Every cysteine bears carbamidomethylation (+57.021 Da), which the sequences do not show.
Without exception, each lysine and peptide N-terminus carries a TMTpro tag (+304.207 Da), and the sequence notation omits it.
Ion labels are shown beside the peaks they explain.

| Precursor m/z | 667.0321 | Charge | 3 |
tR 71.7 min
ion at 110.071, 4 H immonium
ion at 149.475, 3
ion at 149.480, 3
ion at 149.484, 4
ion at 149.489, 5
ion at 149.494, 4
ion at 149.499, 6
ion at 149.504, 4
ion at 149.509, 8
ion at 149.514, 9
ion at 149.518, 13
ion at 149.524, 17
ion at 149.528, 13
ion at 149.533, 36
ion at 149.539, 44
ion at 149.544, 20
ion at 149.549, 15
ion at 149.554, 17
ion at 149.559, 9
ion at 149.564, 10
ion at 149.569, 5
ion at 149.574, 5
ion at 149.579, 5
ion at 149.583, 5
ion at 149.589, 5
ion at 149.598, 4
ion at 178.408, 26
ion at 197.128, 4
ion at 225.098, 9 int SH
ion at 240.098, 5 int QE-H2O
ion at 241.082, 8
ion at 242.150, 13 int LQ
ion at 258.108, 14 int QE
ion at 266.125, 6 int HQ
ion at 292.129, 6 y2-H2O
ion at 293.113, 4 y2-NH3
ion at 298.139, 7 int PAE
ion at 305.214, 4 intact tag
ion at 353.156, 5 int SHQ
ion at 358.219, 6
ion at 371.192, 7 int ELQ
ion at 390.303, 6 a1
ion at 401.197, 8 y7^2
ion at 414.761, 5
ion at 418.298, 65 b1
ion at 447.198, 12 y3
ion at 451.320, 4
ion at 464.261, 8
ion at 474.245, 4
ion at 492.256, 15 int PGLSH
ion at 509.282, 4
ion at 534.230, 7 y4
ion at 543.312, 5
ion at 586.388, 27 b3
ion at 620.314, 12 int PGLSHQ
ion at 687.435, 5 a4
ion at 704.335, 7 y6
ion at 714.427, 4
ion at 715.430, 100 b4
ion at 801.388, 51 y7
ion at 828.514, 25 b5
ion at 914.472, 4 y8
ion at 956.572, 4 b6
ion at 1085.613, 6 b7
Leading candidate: LPAELQELPGLSHQY
How sure: near certain, 99%
PTMs: only the fixed ones
Formula: C85[13C]7H144N20[15N]2O27
Matched intensity: 56%
Backbone bonds with an ion: 10 of 14
Source protein: DNA repair nuclease/redox regulator APEX1 (APEX1, P27695)
Position in protein: 104-118
Neutral mass: 1998.074 Da

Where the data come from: The sample originates from Homo sapiens. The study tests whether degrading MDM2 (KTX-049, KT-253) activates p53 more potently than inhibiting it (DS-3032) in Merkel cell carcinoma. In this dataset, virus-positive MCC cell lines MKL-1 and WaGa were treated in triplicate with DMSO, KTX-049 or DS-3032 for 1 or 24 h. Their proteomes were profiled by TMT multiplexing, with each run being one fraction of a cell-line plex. The digest was prepared with trypsin. The instrument in this experiment was Orbitrap Fusion Lumos; ions were fragmented by HCD.